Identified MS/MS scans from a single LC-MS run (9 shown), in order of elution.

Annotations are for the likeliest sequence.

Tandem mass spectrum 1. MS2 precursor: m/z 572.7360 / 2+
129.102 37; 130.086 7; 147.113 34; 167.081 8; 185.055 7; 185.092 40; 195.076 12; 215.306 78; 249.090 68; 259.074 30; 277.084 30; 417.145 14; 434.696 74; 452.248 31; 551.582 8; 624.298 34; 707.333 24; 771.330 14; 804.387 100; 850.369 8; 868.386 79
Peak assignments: y1 +K (147.113), y4 +ASF (452.248), y6 +GD (624.298), y7 +M[Oxidation] (771.330), y8 +P (868.386), y8++ (434.696), b2 +M[Oxidation]E (277.084), y1-H2O (129.102), y1-NH3 (130.086), y7-CH4SO (707.333), y8-CH4SO (804.387), y8-H2O (850.369), b2-H2O (259.074), a2 (249.090), int PM[Oxidation]GD (417.145)
Rank 1: M[Oxidation]EPM[Oxidation]GDASFK (99%)
PTMs: oxidation on M1 and oxidation on M4; Theoretical neutral mass: 1143.4576 Da; Bonds covered: 5 of 9; Stretches of unproven order: M1-E2, G5-D6, A7-F9

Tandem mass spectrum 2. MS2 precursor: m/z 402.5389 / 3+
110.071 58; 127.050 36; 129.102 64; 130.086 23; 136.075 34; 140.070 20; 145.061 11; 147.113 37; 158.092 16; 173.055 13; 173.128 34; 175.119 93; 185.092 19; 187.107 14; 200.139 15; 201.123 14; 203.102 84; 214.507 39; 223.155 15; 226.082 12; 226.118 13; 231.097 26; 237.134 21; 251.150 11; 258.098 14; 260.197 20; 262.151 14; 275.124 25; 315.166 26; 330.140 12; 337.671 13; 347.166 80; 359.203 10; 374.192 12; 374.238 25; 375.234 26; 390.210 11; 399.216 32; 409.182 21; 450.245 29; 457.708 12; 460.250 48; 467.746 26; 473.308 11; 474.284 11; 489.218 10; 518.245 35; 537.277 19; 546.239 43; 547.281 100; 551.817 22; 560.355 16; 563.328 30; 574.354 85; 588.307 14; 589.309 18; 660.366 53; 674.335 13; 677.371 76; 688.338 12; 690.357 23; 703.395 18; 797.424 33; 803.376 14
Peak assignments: y1 +R (175.119), y3 +GD (347.166), y4 +I (460.250), y5 +S (547.281), y6 +I (660.366), y7 +H (797.424), y7++ (399.216), y8++ +H (467.746), b2 +GD (173.055), b4 +VH (409.182), b5 +H (546.239), y1-NH3 (158.092), y3-NH3 (330.140), y7-H2O++ (390.210), a2 (145.061), a5 (518.245), int VHH (374.192), int DVHH (489.218), imm(H) (110.071)
Rank 1: GDVHHISIGDR (99%)
PTMs: none; Theoretical neutral mass: 1204.5949 Da; Bonds covered: 8 of 10; Stretches of unproven order: G1-D2, G9-D10

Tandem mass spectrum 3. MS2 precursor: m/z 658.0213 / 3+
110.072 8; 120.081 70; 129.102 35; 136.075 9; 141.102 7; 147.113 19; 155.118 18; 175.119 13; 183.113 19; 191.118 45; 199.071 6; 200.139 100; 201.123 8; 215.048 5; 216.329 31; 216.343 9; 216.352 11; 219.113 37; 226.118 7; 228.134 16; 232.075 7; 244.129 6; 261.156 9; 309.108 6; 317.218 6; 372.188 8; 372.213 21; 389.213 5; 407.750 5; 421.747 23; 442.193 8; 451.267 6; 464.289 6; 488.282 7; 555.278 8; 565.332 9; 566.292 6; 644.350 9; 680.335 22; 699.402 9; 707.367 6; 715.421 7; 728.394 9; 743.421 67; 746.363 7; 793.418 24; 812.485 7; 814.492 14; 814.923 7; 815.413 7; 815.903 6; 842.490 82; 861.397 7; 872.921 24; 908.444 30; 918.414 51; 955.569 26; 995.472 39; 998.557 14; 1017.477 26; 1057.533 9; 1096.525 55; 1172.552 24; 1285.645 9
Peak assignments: y1 +K (147.113), y2 +N (261.156), y3 +Q (389.213), y4 +V (488.282), y6 +EE (746.363), y7 +D (861.397), y8 +G (918.414), y9 +V (1017.477), b5 (644.350), b6 +V (743.421), b6++ (372.213), b7 +V (842.490), b7++ (421.747), b8 +I (955.569), y1-H2O (129.102), y2-NH3 (244.129), y3-NH3 (372.188), a6 (715.421), a7 (814.492), imm(Y) (136.075)
Rank 1: QRVPYVVIVGDEEVQNK (99%)
PTMs: none; Theoretical neutral mass: 1971.0425 Da; Bonds covered: 11 of 16; Stretches of unproven order: Q1-Y5

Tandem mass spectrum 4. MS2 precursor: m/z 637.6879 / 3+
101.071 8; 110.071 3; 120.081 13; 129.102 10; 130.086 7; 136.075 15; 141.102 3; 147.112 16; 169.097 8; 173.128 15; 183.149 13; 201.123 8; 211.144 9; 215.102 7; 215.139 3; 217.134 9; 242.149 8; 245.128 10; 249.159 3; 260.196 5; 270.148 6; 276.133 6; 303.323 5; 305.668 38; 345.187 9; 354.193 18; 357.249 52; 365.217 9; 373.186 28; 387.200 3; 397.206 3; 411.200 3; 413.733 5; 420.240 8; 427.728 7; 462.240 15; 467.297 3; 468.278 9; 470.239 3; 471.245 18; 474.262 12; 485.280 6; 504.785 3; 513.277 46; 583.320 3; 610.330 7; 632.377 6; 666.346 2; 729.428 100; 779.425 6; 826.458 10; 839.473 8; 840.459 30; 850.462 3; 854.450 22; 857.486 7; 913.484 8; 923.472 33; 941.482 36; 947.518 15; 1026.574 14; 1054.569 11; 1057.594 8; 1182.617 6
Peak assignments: y1 +K (147.112), y2 +I (260.196), y3 +P (357.249), y5 +FQ (632.377), y6 +P (729.428), y6++ (365.217), y7 +Q (857.486), y9 +SI (1057.594), b3 +TSR (345.187), b5 +PA (513.277), b6 +P (610.330), b6++ (305.668), b7++ +P (354.193), b8 +F (854.450), b8++ (427.728), b9 +S (941.482), b9++ (471.245), b10 +I (1054.569), b11 +Q (1182.617), y1-H2O (129.102), y1-NH3 (130.086), y4-H2O (467.297), y4-NH3 (468.278), y7-NH3 (840.459), b9-H2O (923.472), b9-H2O++ (462.240), a5 (485.280), a8 (826.458), a9 (913.484), a10 (1026.574), int PA-CO (141.102), int PA (169.097), int SI-CO (173.128), int PI-CO (183.149), int SI (201.123), int PI (211.144), int PF-CO (217.134), int IQ (242.149), int PF (245.128), int FQ (276.133), int QPF (373.186), int PFQP (470.239), int PFQPI (583.320), imm(Q) (101.071), imm(F) (120.081)
Rank 1: TSRPAPPFSIQPFQPIK (99%)
PTMs: none; Theoretical neutral mass: 1910.0414 Da; Bonds covered: 12 of 16; Stretches of unproven order: T1-R3, P4-A5, F13-Q14

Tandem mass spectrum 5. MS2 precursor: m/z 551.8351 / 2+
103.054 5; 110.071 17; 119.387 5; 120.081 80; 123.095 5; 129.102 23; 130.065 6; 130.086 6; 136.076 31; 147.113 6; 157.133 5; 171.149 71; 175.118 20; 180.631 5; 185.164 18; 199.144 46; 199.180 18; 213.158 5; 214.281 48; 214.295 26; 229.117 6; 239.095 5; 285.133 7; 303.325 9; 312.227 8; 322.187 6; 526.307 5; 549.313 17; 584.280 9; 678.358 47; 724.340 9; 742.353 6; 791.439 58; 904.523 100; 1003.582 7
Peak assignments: y1 +R (175.118), y2 +F (322.187), y4 +QV (549.313), y5 +E (678.358), y6 +L (791.439), y7 +L (904.523), y8 +V (1003.582), b2 +VV (199.144), b3 +L (312.227), a2 (171.149), int VL-CO (185.164), int VL (213.158), imm(F) (120.081)
Rank 1: VVLLEQVFR (99%)
PTMs: none; Theoretical neutral mass: 1101.6546 Da; Bonds covered: 7 of 8; Stretches of unproven order: Q6-V7

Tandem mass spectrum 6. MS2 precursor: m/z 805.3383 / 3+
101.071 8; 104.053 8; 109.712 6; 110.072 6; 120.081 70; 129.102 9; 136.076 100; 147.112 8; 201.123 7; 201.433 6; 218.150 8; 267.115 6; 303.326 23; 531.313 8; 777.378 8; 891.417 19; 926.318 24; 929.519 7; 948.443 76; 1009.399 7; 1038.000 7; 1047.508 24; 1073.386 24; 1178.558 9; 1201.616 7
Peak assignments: y1 +K (147.112), y2 +A (218.150), y5 +EAI (531.313), y7 +MD (777.378), y8 +N (891.417), y9 +G (948.443), y10 +V (1047.508), y11 +M (1178.558), b8 (926.318), b9 +F (1073.386), y1-H2O (129.102), y2-NH3 (201.123), imm(M) (104.053), imm(F) (120.081), imm(Y) (136.076)
Rank 1: YDDM[Oxidation]NEAAFYMVGNMDEAIAK (99%)
PTMs: oxidation on M4; Theoretical neutral mass: 2412.9912 Da; Bonds covered: 10 of 20; Stretches of unproven order: Y1-A8, M15-D16, E17-I19

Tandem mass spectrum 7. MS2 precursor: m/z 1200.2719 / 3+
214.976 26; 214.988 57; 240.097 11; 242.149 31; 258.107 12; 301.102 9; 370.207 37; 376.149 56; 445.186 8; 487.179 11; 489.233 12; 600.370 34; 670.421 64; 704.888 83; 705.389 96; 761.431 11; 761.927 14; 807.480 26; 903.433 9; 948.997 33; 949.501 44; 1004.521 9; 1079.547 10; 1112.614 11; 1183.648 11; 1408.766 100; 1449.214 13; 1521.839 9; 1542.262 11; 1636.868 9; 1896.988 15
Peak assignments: y6 (670.421), y7 +H (807.480), y10 +GTF (1112.614), y11 +A (1183.648), y14 +PAG (1408.766), y14++ (704.888), y15 +I (1521.839), y15++ (761.431), y16 +D (1636.868), y18 +PY (1896.988), y18++ (948.997), b2 +LQ (242.149), b3 +Q (370.207), b7 (903.433), y19-NH3++ (1004.521), int EQ-H2O (240.097), int EQ (258.107), int PYD (376.149), int GC[Carbamidomethyl]NI (445.186), int PYDI (489.233), y14++ 13C (705.389), y15++ 13C (761.927), y18++ 13C (949.501)
Rank 1: LQQFWAEQGC[Carbamidomethyl]NIVQPYDIPAGAGTFHPATLLR (90%)
PTMs: carbamidomethylation on C10; Theoretical neutral mass: 3597.7827 Da; Bonds covered: 11 of 31; Stretches of unproven order: L1-Q2, F4-E7, Q8-Q14, P15-Y16, P19-G21, G23-F25, P27-R32

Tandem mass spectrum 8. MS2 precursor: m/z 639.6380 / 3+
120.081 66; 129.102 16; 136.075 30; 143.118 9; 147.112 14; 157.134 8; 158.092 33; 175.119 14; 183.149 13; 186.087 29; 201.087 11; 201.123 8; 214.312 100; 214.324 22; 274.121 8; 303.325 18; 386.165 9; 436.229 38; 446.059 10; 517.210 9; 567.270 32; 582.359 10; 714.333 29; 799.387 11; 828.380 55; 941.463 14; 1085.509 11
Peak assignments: y1 +R (175.119), y3 +FN (436.229), y4 +M (567.270), y5 +F (714.333), y6 +N (828.380), y7 +L (941.463), y9 +GS (1085.509), b2 +NA (186.087), b4 +AE (386.165), b5 +M (517.210), a2 (158.092), int AE (201.087), int SL (201.123), imm(F) (120.081)
Rank 1: NAAEMLTTGSLNFMFNR (99%)
PTMs: none; Theoretical neutral mass: 1915.8921 Da; Bonds covered: 10 of 16; Stretches of unproven order: N1-A2, A3-E4, L6-T8, G9-S10, F15-N16

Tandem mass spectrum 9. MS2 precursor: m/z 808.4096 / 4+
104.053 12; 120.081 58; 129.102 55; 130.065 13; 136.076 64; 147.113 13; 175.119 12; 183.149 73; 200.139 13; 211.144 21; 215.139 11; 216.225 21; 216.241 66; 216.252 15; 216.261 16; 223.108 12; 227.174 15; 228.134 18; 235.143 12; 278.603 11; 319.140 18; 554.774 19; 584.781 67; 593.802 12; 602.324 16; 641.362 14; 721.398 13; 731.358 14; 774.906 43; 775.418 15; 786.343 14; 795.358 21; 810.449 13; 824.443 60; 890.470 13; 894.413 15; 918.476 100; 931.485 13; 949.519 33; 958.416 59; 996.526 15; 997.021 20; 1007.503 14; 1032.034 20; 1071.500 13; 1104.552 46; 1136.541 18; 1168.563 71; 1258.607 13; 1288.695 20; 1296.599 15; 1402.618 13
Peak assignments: y1 +K (147.113), y7 (795.358), y8 +Y (958.416), y9 +L (1071.500), y10 +P (1168.563), y10++ (584.781), y12 +GA (1296.599), b6 (641.362), b15++ (774.906), b16++ +V (824.443), b18++ +MG (918.476), b20++ +VG (996.526), b21++ +A (1032.034), y1-H2O (129.102), y7-CH4SO (731.358), y8-CH4SO (894.413), y9-CH4SO (1007.503), y10-CH4SO (1104.552), int IP-CO (183.149), int IP (211.144), int LT (215.139), int VGA (228.134), imm(M) (104.053), imm(F) (120.081), imm(Y) (136.076), b20++ 13C (997.021)
Rank 1: LKNAVDIPGFDHALGVMGVGAPLYDLTM[Oxidation]DGK (90%)
PTMs: oxidation on M28; Theoretical neutral mass: 3229.6152 Da; Bonds covered: 11 of 30; Stretches of unproven order: L1-D6, I7-G15, M17-G18, D25-G30

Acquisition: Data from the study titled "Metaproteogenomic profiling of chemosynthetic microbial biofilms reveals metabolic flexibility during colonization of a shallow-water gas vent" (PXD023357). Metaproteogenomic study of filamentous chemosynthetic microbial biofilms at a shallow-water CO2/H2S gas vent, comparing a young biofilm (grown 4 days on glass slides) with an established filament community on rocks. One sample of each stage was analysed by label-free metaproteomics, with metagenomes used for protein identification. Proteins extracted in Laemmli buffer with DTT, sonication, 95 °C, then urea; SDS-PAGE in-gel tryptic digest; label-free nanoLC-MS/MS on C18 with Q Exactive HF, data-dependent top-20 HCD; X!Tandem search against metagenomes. Sample conditions: organism: microbial mat metagenome (Epsilon- and Gammaproteobacteria); material: filamentous microbial biofilm; setting: shallow-water marine gas vent, about 3 m depth; extract: total protein, Laemmli buffer and urea, in-gel trypsin digest; method: label-free nanoLC-MS/MS, C18, Q Exactive HF, data-dependent acquisition. The protein sample was treated with trypsin for digestion.